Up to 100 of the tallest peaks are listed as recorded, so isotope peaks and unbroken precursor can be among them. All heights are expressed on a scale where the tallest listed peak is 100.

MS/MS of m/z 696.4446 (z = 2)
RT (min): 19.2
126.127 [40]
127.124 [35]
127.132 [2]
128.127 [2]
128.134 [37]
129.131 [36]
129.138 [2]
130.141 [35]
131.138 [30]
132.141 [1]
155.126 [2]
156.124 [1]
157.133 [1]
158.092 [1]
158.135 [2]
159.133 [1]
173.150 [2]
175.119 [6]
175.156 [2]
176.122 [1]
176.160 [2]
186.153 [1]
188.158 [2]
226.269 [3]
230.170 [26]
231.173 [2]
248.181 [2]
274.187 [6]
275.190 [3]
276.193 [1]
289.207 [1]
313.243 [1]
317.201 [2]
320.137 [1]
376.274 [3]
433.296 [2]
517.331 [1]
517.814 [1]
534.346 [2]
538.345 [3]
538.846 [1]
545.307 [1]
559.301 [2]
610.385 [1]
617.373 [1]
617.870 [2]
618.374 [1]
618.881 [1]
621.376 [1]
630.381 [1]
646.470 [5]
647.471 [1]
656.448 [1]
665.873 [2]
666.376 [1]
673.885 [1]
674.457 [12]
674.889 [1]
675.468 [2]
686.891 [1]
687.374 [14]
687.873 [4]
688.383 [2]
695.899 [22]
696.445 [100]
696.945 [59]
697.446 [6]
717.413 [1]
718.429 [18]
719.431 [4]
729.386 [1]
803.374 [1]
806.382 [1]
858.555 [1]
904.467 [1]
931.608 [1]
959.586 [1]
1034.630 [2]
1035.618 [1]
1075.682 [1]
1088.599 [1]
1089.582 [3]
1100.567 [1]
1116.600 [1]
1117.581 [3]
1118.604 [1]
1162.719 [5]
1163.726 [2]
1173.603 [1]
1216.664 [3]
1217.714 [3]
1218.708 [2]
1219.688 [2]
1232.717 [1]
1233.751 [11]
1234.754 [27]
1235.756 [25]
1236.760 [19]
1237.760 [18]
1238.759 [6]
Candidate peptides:
  [TMT6plex]-SK[TMT6plex]PSTGK[TMT6plex], secure
Modifications: a TMT 6/10/11-plex tag on the N-terminus, a TMT 6/10/11-plex tag on K2 and a TMT 6/10/11-plex tag on K7 | Calculated mass: 1390.8752 Da | Source protein: Cohesin subunit SA-2 (STAG2, Q8N3U4) | Species: Homo sapiens | Measured neutral mass: 1390.875 Da
Peak annotations:
y1 376.274
y2 433.296
y3 534.346
y4 621.376
y5 718.429
y6 1075.682
y6(2+) 538.345
b1 317.201
b2 674.457
b5 959.586
b2-H2O 656.448
a1 289.207
precursor(2+) 696.445
intact tag 230.170
reporter 126.127
reporter 127.124
reporter 127.132
reporter 128.127
reporter 128.134
reporter 129.131
reporter 129.138
reporter 130.141
reporter 131.138
reporter+i 132.141
intact tag+i 231.173
y6(2+)+i 538.846
precursor(2+)+i 696.945
precursor(2+)+2i 697.446
y5+i 719.431

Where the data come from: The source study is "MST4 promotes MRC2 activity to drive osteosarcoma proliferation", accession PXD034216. Source organism: Homo sapiens. Sample details: strain: SaOS-2; material: osteosarcoma cells; tmt mix: MST4 overexpression and empty vector control, three replicates each. Enzymatic digestion was performed using trypsin. The peptide ions were fragmented by HCD; the mass spectrometer was Orbitrap Fusion.